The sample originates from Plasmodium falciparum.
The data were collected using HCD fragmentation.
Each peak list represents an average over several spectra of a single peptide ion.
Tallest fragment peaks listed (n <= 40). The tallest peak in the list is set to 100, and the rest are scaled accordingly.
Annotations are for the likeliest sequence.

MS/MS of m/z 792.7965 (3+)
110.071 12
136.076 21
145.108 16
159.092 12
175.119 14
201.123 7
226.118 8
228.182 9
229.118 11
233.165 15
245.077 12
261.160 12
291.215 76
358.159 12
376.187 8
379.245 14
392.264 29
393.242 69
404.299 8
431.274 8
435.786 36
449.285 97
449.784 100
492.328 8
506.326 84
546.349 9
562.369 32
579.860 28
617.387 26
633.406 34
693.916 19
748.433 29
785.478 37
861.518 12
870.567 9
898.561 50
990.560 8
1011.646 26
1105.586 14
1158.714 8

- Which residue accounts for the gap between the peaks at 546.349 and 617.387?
  Between the peaks lies a gap of 71.038, matching alanine (A), for which the residue mass is 71.037.

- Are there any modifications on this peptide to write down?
  Modified: yes (an iTRAQ 4-plex tag on the N-terminus, an iTRAQ 4-plex tag on K2 and an iTRAQ 4-plex tag on K18).

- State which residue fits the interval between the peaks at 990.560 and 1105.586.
  The two peaks differ by 115.026; this matches aspartate (D), residue mass 115.027.

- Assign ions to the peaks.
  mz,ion
449.78,b6²⁺
449.29,y3
506.33,b7²⁺
291.22,y1
393.24,b5²⁺
898.56,b6
785.48,b5
633.41,y5
562.37,y4
392.26,y2
748.43,y6
579.86,b8²⁺
617.39,b3
1011.65,b7
693.92,b10²⁺
145.11,cleaved tag
233.17,int IF-CO
1105.59,y9
358.16,int IDE
245.08,int DE
261.16,int IF
861.52,y7
229.12,int ID
870.57,a6
546.35,b2
376.19,int FID
431.27,y3-H2O
1158.71,b8
990.56,y8
201.12,int ID-CO

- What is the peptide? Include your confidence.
  (+144.10)-EK(+144.10)APAIIFIDELDAIGTK(+144.10)
Certainty: high

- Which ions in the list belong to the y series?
  y1, y2, y3, y4, y5, y6, y7, y8 and y9.

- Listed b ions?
  b2, b3, b5, b6, b7, b8 and b10.